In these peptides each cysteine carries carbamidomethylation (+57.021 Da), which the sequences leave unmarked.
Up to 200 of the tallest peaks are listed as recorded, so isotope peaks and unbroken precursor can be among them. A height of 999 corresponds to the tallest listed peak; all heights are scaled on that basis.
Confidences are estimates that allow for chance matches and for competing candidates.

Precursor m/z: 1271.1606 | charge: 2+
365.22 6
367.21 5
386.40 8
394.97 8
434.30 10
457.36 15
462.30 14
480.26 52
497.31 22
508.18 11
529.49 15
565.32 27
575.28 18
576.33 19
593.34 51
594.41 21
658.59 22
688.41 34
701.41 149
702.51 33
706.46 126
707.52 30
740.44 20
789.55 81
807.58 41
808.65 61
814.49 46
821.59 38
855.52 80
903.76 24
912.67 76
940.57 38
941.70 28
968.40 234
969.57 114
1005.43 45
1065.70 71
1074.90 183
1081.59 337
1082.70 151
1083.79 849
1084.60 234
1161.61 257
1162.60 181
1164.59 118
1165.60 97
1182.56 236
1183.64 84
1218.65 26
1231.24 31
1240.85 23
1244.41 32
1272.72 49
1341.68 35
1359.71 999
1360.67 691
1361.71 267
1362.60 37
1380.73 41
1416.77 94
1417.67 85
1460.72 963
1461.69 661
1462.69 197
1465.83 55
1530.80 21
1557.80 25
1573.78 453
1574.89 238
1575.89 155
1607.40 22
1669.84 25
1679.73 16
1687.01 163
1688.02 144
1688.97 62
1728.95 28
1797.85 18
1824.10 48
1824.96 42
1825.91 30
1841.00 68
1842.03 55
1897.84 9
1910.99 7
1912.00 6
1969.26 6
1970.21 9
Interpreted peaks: 701.41 -> y7; 702.51 -> y7 M+1; 814.49 -> y8; 855.52 -> b8; 912.67 -> y17^2+; 940.57 -> a9; 968.40 -> b9; 969.57 -> b9 M+1; 1081.59 -> b10; 1082.70 -> b10 M+1; 1083.79 -> y21^2+; 1161.61 -> y11; 1162.60 -> y11 M+1; 1164.59 -> b11-H2O; 1165.60 -> b11-H2O M+1; 1182.56 -> b11; 1183.64 -> b11 M+1; 1341.68 -> y13-H2O; 1359.71 -> y13; 1360.67 -> y13 M+1; 1380.73 -> b13; 1460.72 -> y14; 1461.69 -> y14 M+1; 1573.78 -> y15; 1574.89 -> y15 M+1; 1669.84 -> y16-NH3; 1687.01 -> y16; 1688.02 -> y16 M+1; 1824.10 -> y17; 1824.96 -> y17 M+1; 1841.00 -> b17; 1842.03 -> b17 M+1
Top candidate: FLDPTGSHLITPTPSYLPFGAGPR - 0.99
Mods: none | Calculated monoisotopic mass: 2540.3064 Da | Backbone bonds with an ion: 9 of 23 | Organism: Mus musculus | Precursor neutral mass: 2540.307 Da | Order not fixed by the main ion series: F1-D3, P4-S7, P12-T13, P14-Y16, P18-R24

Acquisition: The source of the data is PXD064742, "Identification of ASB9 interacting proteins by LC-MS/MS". Sample species: Mus musculus. Conditions of this sample: material: testis lysate; treatment: immunoprecipitation with anti-ASB9 antibody; extract: ASB9 immunoprecipitate, in-gel digest. Proteolysis: trypsin. The spectra were recorded on LTQ Orbitrap Velos. The fragment scans are low resolution (about ±0.5 m/z).